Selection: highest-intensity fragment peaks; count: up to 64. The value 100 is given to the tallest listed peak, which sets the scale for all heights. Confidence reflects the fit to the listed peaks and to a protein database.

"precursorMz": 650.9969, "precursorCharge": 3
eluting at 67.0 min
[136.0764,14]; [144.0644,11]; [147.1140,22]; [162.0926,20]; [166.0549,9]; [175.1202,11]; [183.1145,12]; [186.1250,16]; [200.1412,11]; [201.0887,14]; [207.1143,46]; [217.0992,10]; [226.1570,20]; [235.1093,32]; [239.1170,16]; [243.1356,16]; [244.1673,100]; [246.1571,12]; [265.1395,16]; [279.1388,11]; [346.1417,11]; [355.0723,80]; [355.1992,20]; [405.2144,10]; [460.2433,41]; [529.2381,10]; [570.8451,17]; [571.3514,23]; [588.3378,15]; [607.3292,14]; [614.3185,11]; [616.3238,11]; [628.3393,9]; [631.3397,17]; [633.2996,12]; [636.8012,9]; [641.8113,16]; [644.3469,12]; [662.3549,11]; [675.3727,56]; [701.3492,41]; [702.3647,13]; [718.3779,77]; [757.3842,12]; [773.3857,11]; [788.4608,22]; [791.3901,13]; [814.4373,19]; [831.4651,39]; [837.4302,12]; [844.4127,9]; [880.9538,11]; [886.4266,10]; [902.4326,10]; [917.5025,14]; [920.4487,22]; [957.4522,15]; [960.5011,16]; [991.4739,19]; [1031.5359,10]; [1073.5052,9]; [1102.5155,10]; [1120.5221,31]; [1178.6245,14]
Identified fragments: 244.1673: y2, 718.3779: y6, 207.1143: a2, 701.3492: y6-NH3, 460.2433: y4, 831.4651: y7, 235.1093: b2, 1120.5221: b10, 147.1140: y1, 920.4487: b8, 226.1570: y2-H2O, 355.1992: y3-H2O, 814.4373: y7-NH3, 991.4739: b9, 631.3397: y5, 186.1250: int(GK), 960.5011: y8, 243.1356: int(LE), 201.0887: int(EA), 791.3901: b7, 757.3842: y13-NH3++, 644.3469: b6-H2O, 773.3857: b7-H2O, 346.1417: b3-H2O, 614.3185: y5-NH3, 662.3549: b6, 217.0992: b2-H2O, 1031.5359: y9, 1102.5155: b10-H2O, 902.4326: b8-H2O, 636.8012: y11-NH3++
Leading candidate: FSEGKLEEAELSK(carb)SEPK
Confidence: good, 90%
Mods: carbamylation on K13 | Elemental formula: C84H135N21O32 | Theoretical neutral mass: 1949.9582 Da | Cleavages seen: 11 of 16 | Observed mass: 1949.969 Da | Order not fixed by the main ion series: F1-S2, E3-L6, S14-E15

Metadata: Species listed for the study: Ixodes scapularis and Oryctolagus cuniculus. Experimental condition: extract: urea protein extract, trypsin digest. Proteins were digested with trypsin. Recorded on Q Exactive HF.